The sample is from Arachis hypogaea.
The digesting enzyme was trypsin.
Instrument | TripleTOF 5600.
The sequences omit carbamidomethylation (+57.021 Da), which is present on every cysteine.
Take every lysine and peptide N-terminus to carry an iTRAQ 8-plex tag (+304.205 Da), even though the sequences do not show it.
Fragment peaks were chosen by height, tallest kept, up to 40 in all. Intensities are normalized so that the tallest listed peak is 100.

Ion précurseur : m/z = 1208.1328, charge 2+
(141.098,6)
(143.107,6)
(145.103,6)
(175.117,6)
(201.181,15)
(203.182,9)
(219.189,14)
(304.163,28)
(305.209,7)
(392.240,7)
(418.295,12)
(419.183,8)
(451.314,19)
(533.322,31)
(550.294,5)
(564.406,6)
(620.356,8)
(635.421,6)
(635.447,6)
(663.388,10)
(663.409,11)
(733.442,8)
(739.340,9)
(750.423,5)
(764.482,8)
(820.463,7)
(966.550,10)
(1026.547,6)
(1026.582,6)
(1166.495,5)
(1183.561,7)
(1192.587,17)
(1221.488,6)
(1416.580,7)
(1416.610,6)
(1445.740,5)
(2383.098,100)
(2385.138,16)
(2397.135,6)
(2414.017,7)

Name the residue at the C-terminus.
K, lysine.

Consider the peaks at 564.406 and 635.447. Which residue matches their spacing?
The residue matching the gap of 71.041 is alanine (A), residue mass 71.037.

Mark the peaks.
[(451.314, "y1"), (564.406, "y2"), (635.447, "y3"), (764.482, "y4"), (966.550, "y6"), (392.240, "b1"), (663.388, "b4"), (750.423, "b5"), (1026.582, "b7")]

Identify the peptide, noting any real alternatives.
{"STGISLYYEMSDEALK": "99%"}

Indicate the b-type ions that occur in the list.
b1, b4, b5 and b7.